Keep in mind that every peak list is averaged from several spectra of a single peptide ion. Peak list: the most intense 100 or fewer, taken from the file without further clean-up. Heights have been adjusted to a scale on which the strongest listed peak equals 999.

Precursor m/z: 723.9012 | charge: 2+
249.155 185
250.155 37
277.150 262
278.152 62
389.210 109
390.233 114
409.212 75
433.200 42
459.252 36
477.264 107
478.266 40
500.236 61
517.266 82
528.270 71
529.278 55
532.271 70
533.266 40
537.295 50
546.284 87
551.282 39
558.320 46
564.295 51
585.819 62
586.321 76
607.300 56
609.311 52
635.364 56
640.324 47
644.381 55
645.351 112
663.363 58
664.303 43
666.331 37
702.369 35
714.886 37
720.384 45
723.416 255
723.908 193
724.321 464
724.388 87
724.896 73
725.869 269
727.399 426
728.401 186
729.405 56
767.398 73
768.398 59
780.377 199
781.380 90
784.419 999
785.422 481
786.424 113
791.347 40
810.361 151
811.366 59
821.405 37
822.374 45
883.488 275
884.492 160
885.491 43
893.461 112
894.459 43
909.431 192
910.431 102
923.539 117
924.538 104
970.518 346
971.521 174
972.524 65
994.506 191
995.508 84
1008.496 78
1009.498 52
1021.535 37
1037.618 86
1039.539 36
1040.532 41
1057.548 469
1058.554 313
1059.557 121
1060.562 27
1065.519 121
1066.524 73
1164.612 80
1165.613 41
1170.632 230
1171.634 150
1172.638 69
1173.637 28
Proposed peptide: YLLSSVGPLQNQK [99%]
PTMs: none
Formula: C65H107N17O20
Share of listed intensity explained: 61%
Interpreted peaks: 389.210 (y_3); 517.266 (y_4); 727.399 (y_6); 784.419 (y_7); 883.488 (y_8); 970.518 (y_9); 1057.548 (y_10); 1170.632 (y_11); 585.819 (y_11 2+); 277.150 (b_2); 390.233 (b_3); 477.264 (b_4); 564.295 (b_5); 663.363 (b_6); 720.384 (b_7); 500.236 (y_4-NH3); 767.398 (y_7-NH3); 1039.539 (y_10-H2O); 1040.532 (y_10-NH3); 459.252 (b_4-H2O); 546.284 (b_5-H2O); 645.351 (b_6-H2O); 702.369 (b_7-H2O); 249.155 (a_2); 635.364 (a_6); 714.886 (p-H2O 2+); 250.155 (a_2 isotope); 278.152 (b_2 isotope); 478.266 (b_4 isotope); 586.321 (y_11 2+ isotope); 728.401 (y_6 isotope); 729.405 (y_6 2nd isotope); 768.398 (y_7-NH3 isotope); 785.422 (y_7 isotope); 786.424 (y_7 2nd isotope); 884.492 (y_8 isotope); 885.491 (y_8 2nd isotope); 971.521 (y_9 isotope); 972.524 (y_9 2nd isotope); 1058.554 (y_10 isotope); 1059.557 (y_10 2nd isotope); 1060.562 (y_10 3rd isotope); 1171.634 (y_11 isotope); 1172.638 (y_11 2nd isotope); 1173.637 (y_11 3rd isotope)

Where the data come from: Taxon: Zea mays. Fragmentation: CID.